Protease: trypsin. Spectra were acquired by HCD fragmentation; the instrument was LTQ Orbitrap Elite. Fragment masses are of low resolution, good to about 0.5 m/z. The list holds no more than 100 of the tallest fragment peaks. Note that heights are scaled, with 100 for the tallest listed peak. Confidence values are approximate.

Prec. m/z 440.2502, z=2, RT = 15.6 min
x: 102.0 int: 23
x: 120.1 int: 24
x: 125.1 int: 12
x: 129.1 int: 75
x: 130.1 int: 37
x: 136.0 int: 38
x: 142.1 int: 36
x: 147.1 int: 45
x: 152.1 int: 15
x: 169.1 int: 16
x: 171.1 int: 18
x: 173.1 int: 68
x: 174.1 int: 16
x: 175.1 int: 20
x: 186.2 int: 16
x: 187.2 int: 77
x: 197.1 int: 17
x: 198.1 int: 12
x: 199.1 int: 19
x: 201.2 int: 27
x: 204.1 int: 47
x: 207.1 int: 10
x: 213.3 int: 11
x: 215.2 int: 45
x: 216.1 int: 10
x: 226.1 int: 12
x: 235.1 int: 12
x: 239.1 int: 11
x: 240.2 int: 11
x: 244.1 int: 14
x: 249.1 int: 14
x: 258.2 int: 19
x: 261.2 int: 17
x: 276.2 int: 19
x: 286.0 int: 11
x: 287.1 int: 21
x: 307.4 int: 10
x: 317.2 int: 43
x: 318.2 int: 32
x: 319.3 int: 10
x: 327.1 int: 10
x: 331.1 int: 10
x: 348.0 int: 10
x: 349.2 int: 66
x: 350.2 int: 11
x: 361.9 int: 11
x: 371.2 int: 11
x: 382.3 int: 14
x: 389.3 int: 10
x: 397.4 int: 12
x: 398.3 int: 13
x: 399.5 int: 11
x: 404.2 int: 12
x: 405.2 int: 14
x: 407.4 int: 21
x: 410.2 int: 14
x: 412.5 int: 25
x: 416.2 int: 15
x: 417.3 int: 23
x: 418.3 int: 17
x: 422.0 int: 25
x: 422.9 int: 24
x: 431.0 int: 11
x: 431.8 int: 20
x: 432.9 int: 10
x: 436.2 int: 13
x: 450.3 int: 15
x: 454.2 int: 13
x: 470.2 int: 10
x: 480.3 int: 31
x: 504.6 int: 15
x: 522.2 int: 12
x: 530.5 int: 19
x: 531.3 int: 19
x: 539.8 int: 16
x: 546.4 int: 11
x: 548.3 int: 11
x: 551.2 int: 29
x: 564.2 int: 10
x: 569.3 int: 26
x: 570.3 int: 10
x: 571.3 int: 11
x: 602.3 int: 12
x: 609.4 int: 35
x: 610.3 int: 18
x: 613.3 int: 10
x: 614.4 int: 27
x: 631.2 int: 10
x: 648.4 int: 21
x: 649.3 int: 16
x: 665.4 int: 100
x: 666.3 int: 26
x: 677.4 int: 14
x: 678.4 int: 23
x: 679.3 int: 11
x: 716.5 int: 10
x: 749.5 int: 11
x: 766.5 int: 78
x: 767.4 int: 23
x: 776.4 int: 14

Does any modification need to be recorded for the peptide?
None to report.

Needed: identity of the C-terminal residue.
That is lysine (K).

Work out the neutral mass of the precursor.
The m/z less the proton mass (1.00728), all multiplied by 2, is 878.486 Da.

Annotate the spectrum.
y1 147.1
y2 204.1
y3 317.2
y4 480.3
y6 665.4
y7 766.5
b2 215.2
y1-H2O 129.1
y2-H2O 186.2
b4-H2O 382.3
a2 187.2
y6-NH3 or a6 648.4
Y immonium 136.0
y6+i 666.3
y7+i 767.4

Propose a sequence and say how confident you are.
LTNAYLGK 99%

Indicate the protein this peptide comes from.
Propeptide PepSY amd peptidase M4 (Ccel_1339, B8I195, Ruminiclostridium cellulolyticum), residues 318 to 325.